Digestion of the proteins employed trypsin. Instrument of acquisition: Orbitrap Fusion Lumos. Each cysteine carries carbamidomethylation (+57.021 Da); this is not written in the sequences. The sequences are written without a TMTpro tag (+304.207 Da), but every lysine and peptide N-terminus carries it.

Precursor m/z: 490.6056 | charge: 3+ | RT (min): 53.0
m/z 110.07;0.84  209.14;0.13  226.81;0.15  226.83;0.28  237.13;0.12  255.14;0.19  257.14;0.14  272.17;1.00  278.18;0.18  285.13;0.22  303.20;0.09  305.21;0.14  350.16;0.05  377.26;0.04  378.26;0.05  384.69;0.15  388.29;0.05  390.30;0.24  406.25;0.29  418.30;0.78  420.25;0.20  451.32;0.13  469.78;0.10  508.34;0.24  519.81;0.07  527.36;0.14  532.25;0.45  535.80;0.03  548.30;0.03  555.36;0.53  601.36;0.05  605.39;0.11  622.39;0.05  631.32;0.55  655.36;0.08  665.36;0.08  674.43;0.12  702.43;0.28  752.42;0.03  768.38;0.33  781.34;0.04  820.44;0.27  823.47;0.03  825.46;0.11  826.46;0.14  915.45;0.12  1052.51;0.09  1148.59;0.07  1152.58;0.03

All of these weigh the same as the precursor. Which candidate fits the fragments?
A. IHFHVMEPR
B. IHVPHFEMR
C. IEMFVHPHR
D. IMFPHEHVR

The answer is IHFHVMEPR, option A.

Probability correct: 99%
Interpreted peaks:
  110.07 immonium H
  209.14 int HV-CO
  237.13 int HV
  255.14 y2-NH3
  257.14 int HF-CO
  272.17 y2
  278.18 b2²⁺
  285.13 int HF
  305.21 cleaved tag
  384.69 y6²⁺
  390.30 a1
  418.30 b1
  420.25 b4²⁺
  469.78 b5²⁺
  527.36 a2
  532.25 y4
  555.36 b2
  631.32 y5
  674.43 a3
  702.43 b3
  768.38 y6
  915.45 y7
  1052.51 y8